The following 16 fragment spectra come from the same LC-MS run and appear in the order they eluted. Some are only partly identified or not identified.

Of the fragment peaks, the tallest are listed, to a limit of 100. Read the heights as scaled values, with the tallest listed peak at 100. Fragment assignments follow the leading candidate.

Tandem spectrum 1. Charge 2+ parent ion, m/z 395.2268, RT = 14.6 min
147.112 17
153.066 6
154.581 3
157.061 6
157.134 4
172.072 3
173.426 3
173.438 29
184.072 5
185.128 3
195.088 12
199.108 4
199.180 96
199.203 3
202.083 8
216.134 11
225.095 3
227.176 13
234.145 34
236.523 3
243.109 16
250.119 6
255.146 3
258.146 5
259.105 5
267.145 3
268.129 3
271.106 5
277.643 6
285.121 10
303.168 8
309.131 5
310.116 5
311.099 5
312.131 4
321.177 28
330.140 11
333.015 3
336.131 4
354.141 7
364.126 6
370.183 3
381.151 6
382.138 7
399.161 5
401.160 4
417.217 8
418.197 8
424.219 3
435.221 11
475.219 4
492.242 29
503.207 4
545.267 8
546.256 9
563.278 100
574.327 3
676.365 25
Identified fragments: {"y1 +K": 147.112, "y2 +S": 234.145, "y3 +S": 321.177, "y4 +N": 435.221, "y5 +G": 492.242, "y6 +A": 563.278, "y7 +I": 676.365, "b2 +II": 227.176, "y2-18": 216.134, "y3-18": 303.168, "y4-17": 418.197, "y5-17": 475.219, "y6-18": 545.267, "y6-17": 546.256, "a2": 199.180, "int. IA-28": 157.134, "int. GN": 172.072, "int. NS-18": 184.072, "int. IA": 185.128, "int. NS": 202.083, "int. AGN": 243.109, "int. GNS": 259.105, "int. AGNS": 330.140}
Assignment: IIAGNSSK
Confidence: 99%
Elemental formula: C33H60N10O12
Protein's organism: Clostridioides difficile
Observed mass: 788.439 Da
Stretches of unproven order: none

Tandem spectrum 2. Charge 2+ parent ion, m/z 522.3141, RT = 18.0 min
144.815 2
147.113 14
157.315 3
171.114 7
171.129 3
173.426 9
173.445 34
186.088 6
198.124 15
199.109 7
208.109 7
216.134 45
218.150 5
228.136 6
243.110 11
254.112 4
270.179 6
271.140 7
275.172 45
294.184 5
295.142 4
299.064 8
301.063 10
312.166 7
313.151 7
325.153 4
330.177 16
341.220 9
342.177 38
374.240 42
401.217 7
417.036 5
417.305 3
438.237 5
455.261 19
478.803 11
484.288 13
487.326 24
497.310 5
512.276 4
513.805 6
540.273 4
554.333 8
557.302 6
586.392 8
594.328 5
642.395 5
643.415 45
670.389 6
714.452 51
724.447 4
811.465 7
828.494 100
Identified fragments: {"y1 +K": 147.113, "y2 +A": 218.150, "y3 +G": 275.172, "y4 +V": 374.240, "y5 +I": 487.326, "y6 +V": 586.392, "y7 +G": 643.415, "y8 +A": 714.452, "y9 +N": 828.494, "y10^2 +K": 478.803, "b2 +SK": 216.134, "b3 +N": 330.177, "b4 +A": 401.217, "b6 +GV": 557.302, "b7 +I": 670.389, "y9-17": 811.465, "b2-18": 198.124, "b2-17": 199.109, "b3-18": 312.166, "b3-17": 313.151, "b6-17": 540.273, "a7": 642.395, "prec-17^2": 513.805, "int. NA": 186.088, "int. AGV": 228.136, "int. NAG": 243.110, "int. GVI": 270.179, "int. AGVI": 341.220, "int. NAGV": 342.177}
Assignment: SKNAGVIVGAK
Confidence: 99%
Elemental formula: C45H82N14O14
Protein's organism: Clostridioides difficile
Observed mass: 1042.614 Da
Stretches of unproven order: none

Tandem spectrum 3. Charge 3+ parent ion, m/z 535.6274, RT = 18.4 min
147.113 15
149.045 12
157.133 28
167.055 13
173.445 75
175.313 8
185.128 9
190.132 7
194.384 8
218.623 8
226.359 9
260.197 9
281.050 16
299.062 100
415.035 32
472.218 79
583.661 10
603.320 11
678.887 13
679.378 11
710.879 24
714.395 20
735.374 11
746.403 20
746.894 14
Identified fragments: {"y1 +K": 147.113, "y2 +L": 260.197, "y6": 735.374, "y10^2": 603.320, "y12^2 +SK": 710.879, "y13^2 +A": 746.403, "b2 +IA": 185.128, "y13-64^2": 714.395, "a2": 157.133}
Assignment: IASKLNDKAM(ox)EQLK
Confidence: 90%
Elemental formula: C68H121N19O23S
Protein's organism: Clostridioides difficile
Observed mass: 1603.860 Da
Stretches of unproven order: S3-K4, L5-K8, A9-Q12

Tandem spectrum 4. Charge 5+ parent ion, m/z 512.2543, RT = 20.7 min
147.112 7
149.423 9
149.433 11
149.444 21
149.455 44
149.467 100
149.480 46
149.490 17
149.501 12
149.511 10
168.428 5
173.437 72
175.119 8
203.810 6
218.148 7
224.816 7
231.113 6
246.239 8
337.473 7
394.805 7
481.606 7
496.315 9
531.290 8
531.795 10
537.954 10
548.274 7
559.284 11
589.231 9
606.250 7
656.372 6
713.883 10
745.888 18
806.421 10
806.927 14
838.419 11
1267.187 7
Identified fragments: {"y1 +R": 175.119, "y8^2": 531.290, "y12^2": 745.888, "y14^2 +GQ": 838.419, "y14^3": 559.284, "b5": 606.250, "y12-64^2": 713.883, "y14-64^2": 806.421, "b5-17": 589.231, "y8^2 iso1": 531.795, "y14-64^2 iso1": 806.927}
Assignment: QFDNTYIGQDGEKHRPVM(ox)IHR
Confidence: 90%
Elemental formula: C110H169N35O34S
Protein's organism: Clostridioides difficile
Observed mass: 2556.235 Da
Stretches of unproven order: Q1-T5, Y6-I7, G8-Q9, D10-K13, H14-H20

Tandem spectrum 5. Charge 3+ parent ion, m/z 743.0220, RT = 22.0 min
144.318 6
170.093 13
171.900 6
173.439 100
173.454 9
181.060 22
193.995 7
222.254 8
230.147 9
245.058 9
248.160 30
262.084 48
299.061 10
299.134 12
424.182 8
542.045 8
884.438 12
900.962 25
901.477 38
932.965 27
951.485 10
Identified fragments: {"y2 +TK": 248.160, "y15^2": 884.438, "y16^2 +P": 932.965, "b2 +NM(ox)": 262.084, "y2-18": 230.147, "y16-64^2": 900.962, "b2-17": 245.058, "b3-64": 299.134}
Assignment: NM(ox)TPQDTLQRPNTM(ox)YGVTK
Confidence: 60%
Observed mass: 2226.044 Da

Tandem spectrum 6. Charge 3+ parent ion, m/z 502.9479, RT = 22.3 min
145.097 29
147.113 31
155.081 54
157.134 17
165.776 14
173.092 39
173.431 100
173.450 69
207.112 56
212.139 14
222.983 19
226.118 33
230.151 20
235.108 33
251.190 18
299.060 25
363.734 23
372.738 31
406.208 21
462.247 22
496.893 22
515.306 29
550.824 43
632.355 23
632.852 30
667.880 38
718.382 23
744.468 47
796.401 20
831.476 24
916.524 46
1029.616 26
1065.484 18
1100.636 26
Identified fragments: {"y1 +K": 147.113, "y6": 744.468, "y6^2": 372.738, "y8 +GD": 916.524, "y9 +L": 1029.616, "y9^2": 515.306, "y10 +A": 1100.636, "y10^2": 550.824, "y11^2 +Y": 632.355, "y12^2 +A": 667.880, "b2 +AT": 173.092, "y6-18^2": 363.734, "b2-18": 155.081, "b3-18": 226.118, "a2": 145.097, "int. AY-28": 207.112, "int. AY": 235.108, "y11^2 iso1": 632.852}
Assignment: ATAYALGDIRKEAK
Confidence: 99%
Elemental formula: C66H111N19O21
Protein's organism: Clostridioides difficile
Observed mass: 1505.822 Da
Stretches of unproven order: A1-T2, G7-D8, I9-A13

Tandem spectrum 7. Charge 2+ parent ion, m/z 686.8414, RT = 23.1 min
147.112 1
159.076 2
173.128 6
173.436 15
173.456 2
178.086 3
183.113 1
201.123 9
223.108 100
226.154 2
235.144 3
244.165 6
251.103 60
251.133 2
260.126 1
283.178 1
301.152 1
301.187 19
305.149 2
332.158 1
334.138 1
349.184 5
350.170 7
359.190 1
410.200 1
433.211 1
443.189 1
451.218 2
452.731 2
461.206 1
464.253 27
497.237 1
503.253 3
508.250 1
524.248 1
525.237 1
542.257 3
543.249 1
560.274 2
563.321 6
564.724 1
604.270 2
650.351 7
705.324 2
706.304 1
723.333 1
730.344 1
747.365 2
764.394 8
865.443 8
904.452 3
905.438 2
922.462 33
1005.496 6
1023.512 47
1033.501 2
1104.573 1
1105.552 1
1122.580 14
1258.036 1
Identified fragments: {"y1 +K": 147.112, "y2 +P": 244.165, "y3 +G": 301.187, "y4 +Y": 464.253, "y5 +V": 563.321, "y6 +S": 650.351, "y7 +N": 764.394, "y8 +T": 865.443, "y9 +G": 922.462, "y10 +T": 1023.512, "y11 +V": 1122.580, "b2 +SY": 251.103, "b3 +V": 350.170, "b4 +T": 451.218, "b7 +GTN": 723.333, "y2-18": 226.154, "y3-18": 283.178, "y7-17": 747.365, "y9-18": 904.452, "y9-17": 905.438, "y9-18^2": 452.731, "y10-18": 1005.496, "y10-18^2": 503.253, "y11-18": 1104.573, "y11-17": 1105.552, "b3-18": 332.158, "b4-18": 433.211, "b7-18": 705.324, "b7-17": 706.304, "a2": 223.108, "int. TG": 159.076, "int. VT-28": 173.128, "int. VT-18": 183.113, "int. VT": 201.123, "int. TGT": 260.126, "int. NSV": 301.152, "int. VTGT": 359.190}
Assignment: SYVTGTNSVYGPK
Confidence: 99%
Elemental formula: C61H93N15O21
Protein's organism: Clostridioides difficile
Observed mass: 1371.668 Da
Stretches of unproven order: S1-Y2

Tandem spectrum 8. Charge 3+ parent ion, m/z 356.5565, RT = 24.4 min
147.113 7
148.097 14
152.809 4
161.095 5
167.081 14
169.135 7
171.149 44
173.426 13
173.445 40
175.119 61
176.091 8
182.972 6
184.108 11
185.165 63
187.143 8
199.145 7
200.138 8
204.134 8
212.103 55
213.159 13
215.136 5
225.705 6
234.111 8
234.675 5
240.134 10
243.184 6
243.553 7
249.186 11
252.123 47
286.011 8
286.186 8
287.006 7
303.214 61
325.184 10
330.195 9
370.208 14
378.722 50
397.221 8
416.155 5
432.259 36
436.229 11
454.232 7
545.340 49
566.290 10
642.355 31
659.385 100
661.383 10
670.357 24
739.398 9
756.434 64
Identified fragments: {"y1 +R": 175.119, "y2 +K": 303.214, "y3 +E": 432.259, "y4 +I": 545.340, "y5 +N": 659.385, "y5^2": 330.195, "y6 +P": 756.434, "y6^2": 378.722, "b2 +LV": 213.159, "y2-17": 286.186, "y5-17": 642.355, "y6-17^2": 370.208, "a2": 185.165, "int. VV-28": 171.149, "int. PN-28": 184.108, "int. VV": 199.145, "int. PN": 212.103, "int. PNI": 325.184, "int. PNIE": 454.232}
Assignment: LVVPNIEKR
Confidence: 99%
Elemental formula: C48H86N14O13
Protein's organism: Clostridioides difficile
Observed mass: 1066.648 Da
Stretches of unproven order: L1-V2

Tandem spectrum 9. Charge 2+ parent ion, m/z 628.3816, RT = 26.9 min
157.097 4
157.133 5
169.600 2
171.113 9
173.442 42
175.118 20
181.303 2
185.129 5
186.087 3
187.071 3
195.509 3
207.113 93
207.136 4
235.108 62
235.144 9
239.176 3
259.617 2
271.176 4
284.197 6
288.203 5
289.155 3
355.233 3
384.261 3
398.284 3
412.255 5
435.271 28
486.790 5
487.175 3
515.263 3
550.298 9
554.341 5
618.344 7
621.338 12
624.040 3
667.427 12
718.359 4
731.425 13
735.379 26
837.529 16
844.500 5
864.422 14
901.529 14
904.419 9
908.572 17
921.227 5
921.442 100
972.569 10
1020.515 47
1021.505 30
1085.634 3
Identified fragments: {"y5": 618.344, "y6 +I": 731.425, "y7 +I": 844.500, "y8 +G": 901.529, "y9 +A": 972.569, "y9^2": 486.790, "y10 +I": 1085.634, "b2 +VA": 171.113, "b3 +I": 284.197, "b4 +A": 355.233, "b5 +G": 412.255, "y5-64": 554.341, "y6-64": 667.427, "y8-64": 837.529, "y9-64": 908.572, "a5": 384.261}
Assignment: VAIAGIIAM(ox)RPK
Confidence: 90%
Elemental formula: C56H102N16O14S
Protein's organism: Clostridioides difficile
Observed mass: 1254.749 Da
Stretches of unproven order: V1-A2, A8-K12
Probably co-isolated: AYVGENADFIR, 2+, precursor 627.81. Ions: y1 175.118, b2 235.108, y2 288.203, y3 435.271, y4 550.298, y5 621.338, y6 735.379, y7 864.422, y8 921.442, y9 1020.515

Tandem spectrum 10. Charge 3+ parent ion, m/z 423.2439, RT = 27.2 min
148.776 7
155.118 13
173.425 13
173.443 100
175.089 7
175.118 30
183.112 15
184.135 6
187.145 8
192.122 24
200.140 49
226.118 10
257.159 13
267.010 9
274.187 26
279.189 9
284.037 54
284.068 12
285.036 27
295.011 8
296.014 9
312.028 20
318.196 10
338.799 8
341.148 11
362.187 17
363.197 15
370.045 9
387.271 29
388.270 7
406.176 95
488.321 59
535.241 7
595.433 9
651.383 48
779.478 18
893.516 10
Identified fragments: {"y1 +R": 175.118, "y2 +V": 274.187, "y3 +I": 387.271, "y4 +T": 488.321, "y5 +Y": 651.383, "y6 +K": 779.478, "y7 +N": 893.516, "y2-17": 257.159, "a2": 200.140}
Assignment: NLFNKYTIVR
Confidence: 99%
Elemental formula: C59H94N16O15
Protein's organism: Clostridioides difficile
Observed mass: 1266.710 Da
Stretches of unproven order: N1-F3

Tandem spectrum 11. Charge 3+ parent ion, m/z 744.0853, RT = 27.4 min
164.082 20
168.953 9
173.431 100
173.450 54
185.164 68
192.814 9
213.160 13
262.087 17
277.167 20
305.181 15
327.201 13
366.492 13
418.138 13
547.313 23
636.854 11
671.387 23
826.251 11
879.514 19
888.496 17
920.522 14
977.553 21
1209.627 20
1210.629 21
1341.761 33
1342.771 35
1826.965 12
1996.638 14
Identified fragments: {"y3 +SAK": 305.181, "y5 +LE": 547.313, "y8 +DLI": 888.496, "y12": 1341.761, "y12^2": 671.387, "b2 +VI": 213.160, "b3 +N": 327.201, "a2": 185.164, "y12 iso1": 1342.771}
Assignment: VINM(ox)SSIKPIDKDLILESAK
Confidence: 90%
Elemental formula: C98H172N24O32S
Protein's organism: Clostridioides difficile
Observed mass: 2229.234 Da
Stretches of unproven order: V1-I2, M4-K8, P9-K12, D13-I15, L16-E17, S18-K20

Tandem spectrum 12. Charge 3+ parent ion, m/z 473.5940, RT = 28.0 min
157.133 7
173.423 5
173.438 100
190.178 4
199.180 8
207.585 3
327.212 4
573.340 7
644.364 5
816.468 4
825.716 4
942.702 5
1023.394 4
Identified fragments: {"y5": 573.340, "y6 +A": 644.364, "y8 +AT": 816.468, "a2": 199.180}
Assignment: LITGAM(ox)ATAVIEGR
Confidence: 60%
Observed mass: 1417.760 Da

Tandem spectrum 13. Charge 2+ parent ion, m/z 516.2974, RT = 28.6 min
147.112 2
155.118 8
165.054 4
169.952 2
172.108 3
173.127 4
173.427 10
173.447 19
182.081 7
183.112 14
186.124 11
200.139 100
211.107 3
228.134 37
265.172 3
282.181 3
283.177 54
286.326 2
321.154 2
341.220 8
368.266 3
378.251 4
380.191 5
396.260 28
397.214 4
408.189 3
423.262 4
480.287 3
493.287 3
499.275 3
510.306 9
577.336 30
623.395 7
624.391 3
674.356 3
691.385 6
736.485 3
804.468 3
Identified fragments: {"y1 +Y": 182.081, "y3 +KI": 423.262, "y4 +G": 480.287, "y5 +P": 577.336, "y6 +N": 691.385, "y7 +L": 804.468, "b2 +NI": 228.134, "b3 +L": 341.220, "y6-17": 674.356, "b2-17": 211.107, "a2": 200.139, "int. GK": 186.124, "int. PGK": 283.177, "int. PGKI": 396.260}
Assignment: NILNPGKIY
Confidence: 99%
Elemental formula: C48H78N12O13
Protein's organism: Clostridioides difficile
Observed mass: 1030.580 Da
Stretches of unproven order: N1-I2, K7-I8

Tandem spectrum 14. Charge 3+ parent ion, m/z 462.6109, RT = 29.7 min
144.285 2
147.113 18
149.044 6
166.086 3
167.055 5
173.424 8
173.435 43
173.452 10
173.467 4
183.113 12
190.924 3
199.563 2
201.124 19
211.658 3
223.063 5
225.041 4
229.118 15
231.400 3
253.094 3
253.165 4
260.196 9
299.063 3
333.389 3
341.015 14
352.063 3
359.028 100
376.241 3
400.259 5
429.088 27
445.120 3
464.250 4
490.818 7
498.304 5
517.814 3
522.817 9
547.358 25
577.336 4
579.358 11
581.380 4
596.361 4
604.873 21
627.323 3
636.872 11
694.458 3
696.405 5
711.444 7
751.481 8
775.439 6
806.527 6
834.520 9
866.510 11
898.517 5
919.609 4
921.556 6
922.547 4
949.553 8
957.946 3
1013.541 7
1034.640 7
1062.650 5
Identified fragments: {"y1 +K": 147.113, "y2 +I": 260.196, "y4 +GM(ox)": 464.250, "y5 +I": 577.336, "y7 +PT": 775.439, "y9^2 +LR": 522.817, "y10^2 +L": 579.358, "y11^2 +D": 636.872, "b2 +LD": 229.118, "y4-64": 400.259, "y7-64": 711.444, "y9-64^2": 490.818, "y10-64^2": 547.358, "y11-64^2": 604.873, "a2": 201.124}
Assignment: LDLLRPTIGM(ox)IK
Confidence: 99%
Elemental formula: C62H112N16O17S
Protein's organism: Clostridioides difficile
Observed mass: 1384.811 Da
Stretches of unproven order: L4-R5, P6-T7, G9-M10

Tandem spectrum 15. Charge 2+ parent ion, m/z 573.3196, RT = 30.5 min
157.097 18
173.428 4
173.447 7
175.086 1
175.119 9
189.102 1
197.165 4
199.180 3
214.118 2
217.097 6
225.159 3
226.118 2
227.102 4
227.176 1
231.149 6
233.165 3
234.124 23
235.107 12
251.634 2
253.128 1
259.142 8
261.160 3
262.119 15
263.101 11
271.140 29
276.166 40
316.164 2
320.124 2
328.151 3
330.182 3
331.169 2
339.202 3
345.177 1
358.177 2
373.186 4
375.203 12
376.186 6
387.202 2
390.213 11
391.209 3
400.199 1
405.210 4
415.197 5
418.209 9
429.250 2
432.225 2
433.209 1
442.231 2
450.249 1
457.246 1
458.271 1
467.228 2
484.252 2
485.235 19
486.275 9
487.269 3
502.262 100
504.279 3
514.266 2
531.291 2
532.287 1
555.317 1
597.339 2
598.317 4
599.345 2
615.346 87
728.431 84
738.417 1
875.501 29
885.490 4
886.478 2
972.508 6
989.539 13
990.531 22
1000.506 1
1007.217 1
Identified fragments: {"y1 +R": 175.119, "y2 +T": 276.166, "y3 +E": 405.210, "y4 +P": 502.262, "y5 +I": 615.346, "y6 +I": 728.431, "y7 +F": 875.501, "y8 +N": 989.539, "b2 +GV": 157.097, "b3 +N": 271.140, "b4 +F": 418.209, "b5 +I": 531.291, "y2-17": 259.142, "y3-18": 387.202, "y4-18": 484.252, "y4-17": 485.235, "y5-18": 597.339, "y5-17": 598.317, "y7-18^2": 429.250, "y8-17": 972.508, "b3-18": 253.128, "b4-18": 400.199, "b5-17": 514.266, "a4": 390.213, "int. II-28": 199.180, "int. VN": 214.118, "int. PE": 227.102, "int. II": 227.176, "int. FI-28": 233.165, "int. NF-28": 234.124, "int. FI": 261.160, "int. NF": 262.119, "int. PET": 328.151, "int. NFI": 375.203}
Assignment: GVNFIIPETR
Confidence: 99%
Elemental formula: C52H84N14O15
Protein's organism: Clostridioides difficile
Observed mass: 1144.625 Da
Stretches of unproven order: G1-V2

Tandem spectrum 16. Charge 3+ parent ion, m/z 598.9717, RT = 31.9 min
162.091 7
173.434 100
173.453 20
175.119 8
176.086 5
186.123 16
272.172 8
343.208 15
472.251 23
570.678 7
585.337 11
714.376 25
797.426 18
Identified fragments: {"y1 +R": 175.119, "y2 +P": 272.172, "y3 +A": 343.208, "y4 +E": 472.251, "y5 +I": 585.337, "y6 +E": 714.376}
Assignment: QLTDSIYLM(ox)EIEAPR
Confidence: 90%
Elemental formula: C78H127N19O27S
Protein's organism: Clostridioides difficile
Observed mass: 1793.893 Da
Stretches of unproven order: Q1-M9

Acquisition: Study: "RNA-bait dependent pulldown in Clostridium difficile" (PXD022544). Sampled organism(s): Clostridioides difficile 630. Experimental condition: strain: 630; material: cell lysate; extract: RNA-bait pull-down eluate (streptavidin beads). The peptides result from digestion with trypsin. Peptides were fragmented with HCD and the spectra were recorded on Orbitrap Fusion.